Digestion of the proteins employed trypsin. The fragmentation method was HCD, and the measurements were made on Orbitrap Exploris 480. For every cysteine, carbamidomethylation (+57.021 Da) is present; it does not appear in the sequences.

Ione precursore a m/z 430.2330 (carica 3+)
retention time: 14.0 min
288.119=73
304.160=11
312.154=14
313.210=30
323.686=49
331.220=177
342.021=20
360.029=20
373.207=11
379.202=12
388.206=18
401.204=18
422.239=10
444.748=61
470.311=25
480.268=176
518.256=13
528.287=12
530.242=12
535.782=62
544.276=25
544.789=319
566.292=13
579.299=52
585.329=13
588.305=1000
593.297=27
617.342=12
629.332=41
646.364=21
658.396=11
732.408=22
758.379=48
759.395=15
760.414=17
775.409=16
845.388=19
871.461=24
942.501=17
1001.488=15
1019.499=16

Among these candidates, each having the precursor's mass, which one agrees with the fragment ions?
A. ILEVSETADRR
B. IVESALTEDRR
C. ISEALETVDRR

It is C, ISEALETVDRR. Matched b and y ions stand at 2 for A, 2 for B and 10 for C.

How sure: 0.99
Annotation: int(SEA) = 288.119 | b3-H2O = 312.154 | y2-H2O = 313.210 | y5(2+) = 323.686 | y2 = 331.220 | a4 = 373.207 | y6-H2O(2+) = 379.202 | y6(2+) = 388.206 | b4 = 401.204 | y7(2+) = 444.748 | y8(2+) = 480.268 | y4-NH3 = 528.287 | y9-H2O(2+) = 535.782 | y9(2+) = 544.789 | y10-H2O(2+) = 579.299 | y10(2+) = 588.305 | y5-NH3 = 629.332 | y5 = 646.364 | y6-NH3 = 758.379 | y6 = 775.409 | y7-NH3 = 871.461 | y8-NH3 = 942.501